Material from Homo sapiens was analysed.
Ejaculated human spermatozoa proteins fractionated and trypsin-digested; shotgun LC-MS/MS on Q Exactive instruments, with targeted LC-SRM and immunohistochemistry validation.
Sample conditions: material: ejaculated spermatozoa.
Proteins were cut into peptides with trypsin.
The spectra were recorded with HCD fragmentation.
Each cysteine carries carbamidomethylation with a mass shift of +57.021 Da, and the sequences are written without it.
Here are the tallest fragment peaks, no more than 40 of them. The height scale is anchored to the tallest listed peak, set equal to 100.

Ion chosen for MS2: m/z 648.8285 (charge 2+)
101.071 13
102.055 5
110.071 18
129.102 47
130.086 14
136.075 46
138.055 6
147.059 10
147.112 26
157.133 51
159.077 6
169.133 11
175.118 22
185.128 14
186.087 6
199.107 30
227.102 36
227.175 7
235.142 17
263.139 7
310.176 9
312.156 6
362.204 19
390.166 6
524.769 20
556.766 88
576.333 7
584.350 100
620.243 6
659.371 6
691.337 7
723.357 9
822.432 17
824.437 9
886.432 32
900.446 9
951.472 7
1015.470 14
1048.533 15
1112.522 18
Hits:
* AIPEYM(ox)TISQK - firm, 99%
Mods: oxidation on M6 | Theoretical neutral mass: 1295.6431 Da | Intensity explained: 68% | Bond coverage: 7 of 10 | Source protein: V-type proton ATPase subunit E 2 (ATP6V1E2, Q96A05) | Location: 151-161 | Protein's organism: Homo sapiens | Residues whose order the peaks leave open: A1-I2, T7-I8, S9-Q10
Explained peaks:
101.071 13 imm Q
102.055 5 imm E
110.071 18 unassigned
129.102 47 y1-H2O
130.086 14 y1-NH3
136.075 46 imm Y
138.055 6 unassigned
147.059 10 unassigned
147.112 26 y1
157.133 51 a2
159.077 6 unassigned
169.133 11 unassigned
175.118 22 unassigned
185.128 14 b2
186.087 6 unassigned
199.107 30 internal PE-CO
227.102 36 internal PE
227.175 7 unassigned
235.142 17 unassigned
263.139 7 unassigned
310.176 9 unassigned
312.156 6 unassigned
362.204 19 y3
390.166 6 internal PEY
524.769 20 y9-CH4SO^2
556.766 88 y9^2
576.333 7 y5
584.350 100 unassigned
620.243 6 unassigned
659.371 6 y6-CH4SO
691.337 7 unassigned
723.357 9 y6
822.432 17 y7-CH4SO
824.437 9 unassigned
886.432 32 y7
900.446 9 unassigned
951.472 7 y8-CH4SO
1015.470 14 y8
1048.533 15 y9-CH4SO
1112.522 18 y9